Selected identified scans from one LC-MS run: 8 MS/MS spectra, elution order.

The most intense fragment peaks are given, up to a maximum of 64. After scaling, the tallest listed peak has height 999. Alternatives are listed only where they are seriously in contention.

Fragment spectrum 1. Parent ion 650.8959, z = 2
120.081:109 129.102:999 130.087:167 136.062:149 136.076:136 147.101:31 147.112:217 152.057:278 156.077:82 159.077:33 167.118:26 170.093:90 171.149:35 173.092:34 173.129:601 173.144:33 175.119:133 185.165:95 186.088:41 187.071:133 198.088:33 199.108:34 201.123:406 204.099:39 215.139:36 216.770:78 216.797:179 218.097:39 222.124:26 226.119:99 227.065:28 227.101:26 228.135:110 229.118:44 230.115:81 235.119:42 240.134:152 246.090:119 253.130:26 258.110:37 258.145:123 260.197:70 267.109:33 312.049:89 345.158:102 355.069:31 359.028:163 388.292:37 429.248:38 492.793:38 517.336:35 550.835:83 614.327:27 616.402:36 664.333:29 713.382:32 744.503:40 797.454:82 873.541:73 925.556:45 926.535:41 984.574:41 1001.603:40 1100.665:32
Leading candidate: SIVQEKVEKLK
ID confidence: 0.99
Calculated monoisotopic mass: 1299.7762 Da
Share of listed intensity explained: 45%
Explained peaks: 129.102 is y_1-H2O, 130.087 is y_1-NH3, 147.112 is y_1, 173.129 is a_2, 201.123 is b_2, 260.197 is y_2, 388.292 is y_3, 492.793 is y_8-NH3++, 517.336 is y_4, 550.835 is y_9++, 616.402 is y_5, 744.503 is y_6, 873.541 is y_7, 984.574 is y_8-NH3, 1001.603 is y_8, 1100.665 is y_9

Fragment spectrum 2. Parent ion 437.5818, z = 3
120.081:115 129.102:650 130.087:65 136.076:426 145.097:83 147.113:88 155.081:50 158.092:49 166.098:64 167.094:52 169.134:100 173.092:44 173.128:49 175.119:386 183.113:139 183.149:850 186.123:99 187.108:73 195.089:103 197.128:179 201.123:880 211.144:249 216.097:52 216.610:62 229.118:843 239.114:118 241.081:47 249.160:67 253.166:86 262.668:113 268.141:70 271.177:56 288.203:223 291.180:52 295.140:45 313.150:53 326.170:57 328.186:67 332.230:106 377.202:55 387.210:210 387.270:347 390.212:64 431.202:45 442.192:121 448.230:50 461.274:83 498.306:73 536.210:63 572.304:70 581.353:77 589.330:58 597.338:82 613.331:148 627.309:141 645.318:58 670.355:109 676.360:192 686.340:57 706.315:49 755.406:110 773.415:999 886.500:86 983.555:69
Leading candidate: VEVPLPSQEGKK
ID confidence: 0.99
Calculated monoisotopic mass: 1309.7242 Da
Share of listed intensity explained: 48%
Explained peaks: 129.102 is y_1-H2O, 130.087 is y_1-NH3, 147.113 is y_1, 201.123 is a_2, 229.118 is b_2, 295.140 is PSQ-H2O internal, 313.150 is PSQ internal, 326.170 is EVP internal, 328.186 is b_3, 332.230 is y_3, 387.210 is y_7++, 442.192 is PSQE internal, 461.274 is y_4, 572.304 is y_5-NH3, 589.330 is y_5, 627.309 is PSQEGK internal, 676.360 is y_6, 755.406 is y_7-H2O, 773.415 is y_7, 886.500 is y_8, 983.555 is y_9

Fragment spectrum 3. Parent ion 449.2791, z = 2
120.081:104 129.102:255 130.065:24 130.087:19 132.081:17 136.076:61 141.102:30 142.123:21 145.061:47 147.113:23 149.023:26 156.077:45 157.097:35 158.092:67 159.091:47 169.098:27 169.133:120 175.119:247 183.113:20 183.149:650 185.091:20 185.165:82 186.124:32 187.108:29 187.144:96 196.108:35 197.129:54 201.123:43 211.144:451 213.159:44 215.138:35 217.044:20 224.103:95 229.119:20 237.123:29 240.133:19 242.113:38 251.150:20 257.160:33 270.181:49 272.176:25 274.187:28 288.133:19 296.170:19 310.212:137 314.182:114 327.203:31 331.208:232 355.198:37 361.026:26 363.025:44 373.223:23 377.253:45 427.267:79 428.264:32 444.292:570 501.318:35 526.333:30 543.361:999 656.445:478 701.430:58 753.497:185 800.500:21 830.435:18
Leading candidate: GSPLVIGVR
ID confidence: 0.99
Calculated monoisotopic mass: 896.5444 Da
Share of listed intensity explained: 79%
Explained peaks: 129.102 is GV-CO internal, 145.061 is b_2, 157.097 is GV internal, 158.092 is y_1-NH3, 175.119 is y_1, 183.149 is PL-CO internal, 185.091 is SP internal, 185.165 is LV-CO internal, 211.144 is PL internal, 213.159 is LV internal, 224.103 is b_3-H2O, 242.113 is b_3, 257.160 is y_2-NH3, 270.181 is VIG internal, 274.187 is y_2, 310.212 is PLV internal, 314.182 is y_3-NH3, 327.203 is a_4, 331.208 is y_3, 355.198 is b_4, 377.253 is y_7++, 427.267 is y_4-NH3, 444.292 is y_4, 526.333 is y_5-NH3, 543.361 is y_5, 656.445 is y_6, 753.497 is y_7

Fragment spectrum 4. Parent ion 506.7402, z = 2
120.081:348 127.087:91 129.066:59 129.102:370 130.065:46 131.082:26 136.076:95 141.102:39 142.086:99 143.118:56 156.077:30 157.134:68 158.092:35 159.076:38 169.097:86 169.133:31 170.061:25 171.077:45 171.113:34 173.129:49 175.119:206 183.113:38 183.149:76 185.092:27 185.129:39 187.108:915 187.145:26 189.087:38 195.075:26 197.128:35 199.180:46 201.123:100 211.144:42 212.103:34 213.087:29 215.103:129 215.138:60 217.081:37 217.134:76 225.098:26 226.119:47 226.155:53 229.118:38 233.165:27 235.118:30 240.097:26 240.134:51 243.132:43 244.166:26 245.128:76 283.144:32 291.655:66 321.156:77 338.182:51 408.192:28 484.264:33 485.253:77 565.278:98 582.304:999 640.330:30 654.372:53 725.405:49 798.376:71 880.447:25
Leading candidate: DVTDPFYR
ID confidence: 0.98
Calculated monoisotopic mass: 1011.4662 Da
Share of listed intensity explained: 64%
Explained peaks: 120.081 is immonium F, 136.076 is immonium Y, 158.092 is y_1-NH3, 173.129 is VT-CO internal, 175.119 is y_1, 183.113 is VT-H2O internal, 185.092 is DP-CO internal, 187.108 is a_2, 189.087 is TD-CO internal, 201.123 is VT internal, 213.087 is DP internal, 215.103 is b_2, 217.081 is TD internal, 217.134 is PF-CO internal, 245.128 is PF internal, 283.144 is y_4-NH3++, 291.655 is y_4++, 321.156 is y_2-NH3, 338.182 is y_2, 408.192 is PFY internal, 485.253 is y_3, 565.278 is y_4-NH3, 582.304 is y_4, 798.376 is y_6

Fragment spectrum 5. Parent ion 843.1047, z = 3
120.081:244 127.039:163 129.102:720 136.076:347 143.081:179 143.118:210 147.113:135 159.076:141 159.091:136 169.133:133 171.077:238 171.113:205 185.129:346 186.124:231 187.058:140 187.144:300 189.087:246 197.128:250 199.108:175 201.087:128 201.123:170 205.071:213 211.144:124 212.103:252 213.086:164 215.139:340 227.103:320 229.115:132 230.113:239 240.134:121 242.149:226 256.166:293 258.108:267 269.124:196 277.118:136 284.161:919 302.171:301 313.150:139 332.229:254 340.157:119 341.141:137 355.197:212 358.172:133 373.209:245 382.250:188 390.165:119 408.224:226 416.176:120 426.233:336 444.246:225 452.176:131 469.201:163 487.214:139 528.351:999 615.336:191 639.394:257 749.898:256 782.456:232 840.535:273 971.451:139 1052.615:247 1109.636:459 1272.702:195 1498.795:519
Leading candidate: STLAAVAGTQEPEYGPDAIQPVGKK
ID confidence: 0.99
Calculated monoisotopic mass: 2526.2966 Da
Share of listed intensity explained: 76%
Source protein: Ceramide-binding protein SVF1 (AA0117_g6514, A0A177DLC0)
Explained peaks: 129.102 is y_1-H2O, 136.076 is immonium Y, 143.081 is AA internal, 143.118 is AV-CO internal, 147.113 is y_1, 159.076 is GT internal, 169.133 is PV-CO internal, 171.077 is b_2-H2O, 171.113 is AV internal, 185.129 is LA internal, 186.124 is GK internal, 187.144 is TL-CO internal, 189.087 is b_2, 197.128 is PV internal, 199.108 is EP-CO internal, 212.103 is TQ-H2O internal, 213.086 is PD internal, 215.139 is TL internal, 227.103 is EP internal, 230.113 is TQ internal, 242.149 is IQ internal, 256.166 is y_5-NH3++, 258.108 is QE internal, 284.161 is b_3-H2O, 302.171 is b_3, 332.229 is y_3, 355.197 is b_4-H2O, 358.172 is AGTQ internal, 373.209 is b_4, 390.165 is PEY internal, 416.176 is GTQE internal, 426.233 is b_5-H2O, 444.246 is b_5, 528.351 is y_5, 639.394 is y_6-NH3, 749.898 is y_14++, 840.535 is y_8, 1052.615 is y_10, 1109.636 is y_11, 1272.702 is y_12, 1498.795 is y_14

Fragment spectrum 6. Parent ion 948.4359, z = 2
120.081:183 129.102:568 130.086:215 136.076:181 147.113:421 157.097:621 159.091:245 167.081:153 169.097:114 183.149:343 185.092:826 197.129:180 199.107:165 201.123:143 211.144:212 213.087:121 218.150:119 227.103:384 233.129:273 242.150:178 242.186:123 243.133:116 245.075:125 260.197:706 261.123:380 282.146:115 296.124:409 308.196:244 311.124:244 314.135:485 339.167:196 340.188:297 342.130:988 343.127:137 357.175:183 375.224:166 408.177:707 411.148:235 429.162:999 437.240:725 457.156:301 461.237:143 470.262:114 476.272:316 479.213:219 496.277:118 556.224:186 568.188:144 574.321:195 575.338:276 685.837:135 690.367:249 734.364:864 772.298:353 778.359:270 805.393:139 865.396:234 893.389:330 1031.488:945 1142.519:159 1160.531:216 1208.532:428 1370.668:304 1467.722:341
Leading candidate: SPEDPPIEPEDDVTDLK
ID confidence: 0.90
Calculated monoisotopic mass: 1894.8684 Da
Share of listed intensity explained: 72%
Explained peaks: 129.102 is y_1-H2O, 130.086 is y_1-NH3, 147.113 is y_1, 157.097 is a_2, 167.081 is b_2-H2O, 183.149 is PI-CO internal, 185.092 is b_2, 199.107 is PE-CO internal, 201.123 is VT internal, 211.144 is PI internal, 213.087 is DP internal, 227.103 is PE internal, 242.186 is y_2-H2O, 243.133 is IE internal, 245.075 is ED internal, 260.197 is y_2, 296.124 is b_3-H2O, 308.196 is PPI internal, 314.135 is b_3, 340.188 is PIE internal, 342.130 is PED internal, 375.224 is y_3, 411.148 is b_4-H2O, 429.162 is b_4, 437.240 is PPIE internal, 457.156 is PEDD internal, 476.272 is y_4, 556.224 is PEDDV internal, 575.338 is y_5, 685.837 is y_12++, 690.367 is y_6, 734.364 is y_13++, 805.393 is y_7, 865.396 is b_8, 1031.488 is y_9, 1142.519 is y_10-H2O, 1160.531 is y_10, 1370.668 is y_12, 1467.722 is y_13

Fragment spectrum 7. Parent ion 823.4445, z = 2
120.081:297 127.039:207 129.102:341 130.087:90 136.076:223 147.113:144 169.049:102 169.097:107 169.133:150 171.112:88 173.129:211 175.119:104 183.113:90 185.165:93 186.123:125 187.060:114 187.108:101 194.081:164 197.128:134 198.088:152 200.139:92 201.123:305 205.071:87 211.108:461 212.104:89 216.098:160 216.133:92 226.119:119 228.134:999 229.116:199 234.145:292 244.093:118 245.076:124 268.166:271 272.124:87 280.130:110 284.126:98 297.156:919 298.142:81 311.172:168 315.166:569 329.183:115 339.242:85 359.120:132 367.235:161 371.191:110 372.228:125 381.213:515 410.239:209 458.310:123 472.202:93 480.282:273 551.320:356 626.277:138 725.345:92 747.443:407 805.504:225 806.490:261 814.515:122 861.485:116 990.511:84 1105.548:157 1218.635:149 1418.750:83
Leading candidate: VQSIIDENPVAVFSK
ID confidence: 0.99
Calculated monoisotopic mass: 1644.8723 Da
Share of listed intensity explained: 75%
Source protein: Glutaredoxin (AA0117_g3770, A0A177DUF5)
Explained peaks: 120.081 is immonium F, 129.102 is y_1-H2O, 130.087 is y_1-NH3, 147.113 is y_1, 169.133 is PV-CO internal, 171.112 is VA internal, 173.129 is SI-CO internal, 183.113 is SI-H2O internal, 197.128 is PV internal, 198.088 is QS-H2O internal, 200.139 is a_2, 201.123 is SI internal, 211.108 is b_2-NH3, 212.104 is NP internal, 216.098 is QS internal, 216.133 is y_2-H2O, 228.134 is b_2, 229.116 is ID internal, 234.145 is y_2, 244.093 is EN internal, 245.076 is DE internal, 268.166 is PVA internal, 297.156 is b_3-H2O, 298.142 is b_3-NH3, 311.172 is NPV internal, 315.166 is b_3, 329.183 is QSI internal, 359.120 is DEN internal, 367.235 is PVAV internal, 381.213 is y_3, 410.239 is b_4-H2O, 472.202 is IDEN internal, 480.282 is y_4, 551.320 is y_5, 747.443 is y_7, 861.485 is y_8, 1105.548 is y_10, 1218.635 is y_11, 1418.750 is y_13

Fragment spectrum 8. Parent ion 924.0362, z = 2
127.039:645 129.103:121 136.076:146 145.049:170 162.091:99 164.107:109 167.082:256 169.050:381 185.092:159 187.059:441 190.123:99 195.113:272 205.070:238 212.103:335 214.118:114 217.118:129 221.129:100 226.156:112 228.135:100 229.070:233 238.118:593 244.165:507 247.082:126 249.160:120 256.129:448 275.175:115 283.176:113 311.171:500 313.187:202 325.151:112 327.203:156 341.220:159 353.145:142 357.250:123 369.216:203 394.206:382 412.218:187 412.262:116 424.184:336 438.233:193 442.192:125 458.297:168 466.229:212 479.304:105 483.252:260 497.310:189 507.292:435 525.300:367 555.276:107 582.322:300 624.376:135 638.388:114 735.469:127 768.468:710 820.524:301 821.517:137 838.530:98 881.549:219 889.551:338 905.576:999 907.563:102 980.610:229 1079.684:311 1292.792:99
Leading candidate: DAPSALNVVVIPNVTLPK
ID confidence: 0.99
Calculated monoisotopic mass: 1846.0564 Da
Share of listed intensity explained: 40%
Source protein: Uncharacterized protein (AA0117_g1882, A0A177E178)
Explained peaks: 129.103 is y_1-H2O, 226.156 is y_2-H2O, 244.165 is y_2, 256.129 is a_3, 311.171 is PNV internal, 313.187 is NVV internal, 327.203 is LNV internal, 353.145 is b_4-H2O, 357.250 is y_3, 369.216 is PSAL internal, 412.218 is PNVT internal, 424.184 is b_5-H2O, 442.192 is b_5, 458.297 is y_4, 483.252 is PSALN internal, 525.300 is PNVTL internal, 555.276 is b_6, 582.322 is PSALNV internal, 638.388 is y_12-NH3++, 768.468 is y_7, 881.549 is y_8, 980.610 is y_9, 1079.684 is y_10, 1292.792 is y_12

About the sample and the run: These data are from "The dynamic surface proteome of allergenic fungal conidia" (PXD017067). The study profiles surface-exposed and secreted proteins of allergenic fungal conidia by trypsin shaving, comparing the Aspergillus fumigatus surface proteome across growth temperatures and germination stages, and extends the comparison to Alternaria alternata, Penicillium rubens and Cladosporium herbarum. Sample details: organism: Alternaria alternata; material: resting conidia. Protease used: trypsin. Instrument of acquisition: Q Exactive.